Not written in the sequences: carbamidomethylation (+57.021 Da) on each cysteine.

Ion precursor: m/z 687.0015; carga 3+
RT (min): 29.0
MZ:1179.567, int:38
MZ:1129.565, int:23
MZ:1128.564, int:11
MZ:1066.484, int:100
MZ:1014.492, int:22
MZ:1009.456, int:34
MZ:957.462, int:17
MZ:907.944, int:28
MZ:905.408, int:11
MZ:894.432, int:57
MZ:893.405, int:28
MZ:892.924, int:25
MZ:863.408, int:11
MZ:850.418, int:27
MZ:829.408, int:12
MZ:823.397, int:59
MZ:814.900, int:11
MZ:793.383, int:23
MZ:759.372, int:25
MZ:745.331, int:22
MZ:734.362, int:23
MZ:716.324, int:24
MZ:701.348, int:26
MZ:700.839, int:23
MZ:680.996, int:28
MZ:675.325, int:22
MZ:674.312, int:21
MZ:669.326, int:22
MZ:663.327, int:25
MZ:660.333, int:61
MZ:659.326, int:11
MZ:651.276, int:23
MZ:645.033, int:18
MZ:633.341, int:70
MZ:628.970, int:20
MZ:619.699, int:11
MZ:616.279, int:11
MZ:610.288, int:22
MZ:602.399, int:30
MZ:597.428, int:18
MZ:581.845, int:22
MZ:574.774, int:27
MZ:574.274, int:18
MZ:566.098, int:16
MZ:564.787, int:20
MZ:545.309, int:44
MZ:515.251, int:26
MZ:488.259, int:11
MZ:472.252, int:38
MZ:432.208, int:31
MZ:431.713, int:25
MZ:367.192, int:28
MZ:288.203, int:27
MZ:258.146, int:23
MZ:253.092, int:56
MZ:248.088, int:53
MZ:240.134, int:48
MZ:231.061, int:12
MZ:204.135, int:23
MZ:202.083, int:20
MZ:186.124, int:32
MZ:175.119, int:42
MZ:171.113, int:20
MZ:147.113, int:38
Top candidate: Q[Deamidated]KQASHAQLGDAYDQEIR (confidence 50%); QKQASHAQ[Deamidated]LGDAYDQEIR (confidence 25%); QKQ[Deamidated]ASHAQLGDAYDQEIR (confidence 15%)
Measured neutral mass: 2057.983 Da
Matched peaks (best match): y1 +R = 175.119, y2 +I = 288.203, y4 +QE = 545.309, y5 +D = 660.333, y6 +Y = 823.397, y7 +A = 894.432, y8 +D = 1009.456, y9 +G = 1066.484, y10 +L = 1179.567, b2 +Q[Deamidated]K = 258.146, y16-NH3(2+) = 892.924, b2-H2O = 240.134, b6-H2O = 663.327, b7-H2O = 734.362, b8-NH3 = 863.408, b8-H2O(2+) = 431.713, b8-NH3(2+) = 432.208, b9-H2O(2+) = 488.259, b11-H2O(2+) = 574.274, b11-NH3(2+) = 574.774, b12-NH3(2+) = 610.288, precursor-H2O(3+) = 680.996, internal LG = 171.113

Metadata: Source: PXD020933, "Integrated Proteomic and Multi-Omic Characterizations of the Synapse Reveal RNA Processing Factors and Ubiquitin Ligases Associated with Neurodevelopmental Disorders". The study covers Homo sapiens and Mus musculus. Protease: trypsin. How were the spectra acquired? On Q Exactive, using HCD.